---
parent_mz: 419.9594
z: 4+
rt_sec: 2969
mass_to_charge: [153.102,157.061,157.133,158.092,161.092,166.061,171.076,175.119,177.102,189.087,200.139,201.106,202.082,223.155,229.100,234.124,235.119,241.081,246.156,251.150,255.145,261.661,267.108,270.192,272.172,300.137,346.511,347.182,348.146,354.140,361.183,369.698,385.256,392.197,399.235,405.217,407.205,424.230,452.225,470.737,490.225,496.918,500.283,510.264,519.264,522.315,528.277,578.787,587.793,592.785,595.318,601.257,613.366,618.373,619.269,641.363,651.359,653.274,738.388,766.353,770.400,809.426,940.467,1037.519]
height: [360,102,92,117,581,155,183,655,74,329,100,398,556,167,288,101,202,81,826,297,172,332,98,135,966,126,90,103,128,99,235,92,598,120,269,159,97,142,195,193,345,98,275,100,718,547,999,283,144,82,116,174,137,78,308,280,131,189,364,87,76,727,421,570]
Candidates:
- STSNIHPMASEHLPR (confident)
Modified residues: none
Calculated monoisotopic mass: 1675.8100 Da
Intensity explained: 66%
Backbone bonds with an ion: 11 of 14
Source protein: Uncharacterized protein (SPO0644, Q5LVQ6)
Precursor neutral mass: 1675.808 Da
Order taken from the database: S1-T2, S3-I5
Marked peaks: 158.092: y1-NH3 | 161.092: a2 | 171.076: b2-H2O | 175.119: y1 | 189.087: b2 | 201.106: int(PM-CO) | 202.082: int(SN) | 223.155: int(IH-CO) | 229.100: int(PM) | 235.119: int(HP) | 251.150: int(IH) | 255.145: y2-NH3 | 261.661: y4^2+ | 267.108: int(EH) | 272.172: y2 | 300.137: int(PMA) | 346.511: y9^3+ | 354.140: int(SEH) | 361.183: y6-NH3^2+ | 369.698: y6^2+ | 385.256: y3 | 392.197: y10^3+ | 405.217: y7^2+ | 452.225: int(SNIH) | 470.737: y8^2+ | 496.918: y13^3+ | 519.264: y9^2+ | 522.315: y4 | 578.787: y10-H2O^2+ | 587.793: y10^2+ | 651.359: y5 | 653.274: int(PMASEH) | 738.388: y6 | 809.426: y7 | 940.467: y8 | 1037.519: y9

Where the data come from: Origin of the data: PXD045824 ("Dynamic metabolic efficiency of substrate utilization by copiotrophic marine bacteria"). Organisms in this study: Alteromonas macleodii and Ruegeria pomeroyi DSS-3. Conditions of this sample: strain: DSS-3; material: cells; medium: glucose + acetate. Protein digestion was performed with trypsin. Data acquired on Orbitrap Fusion.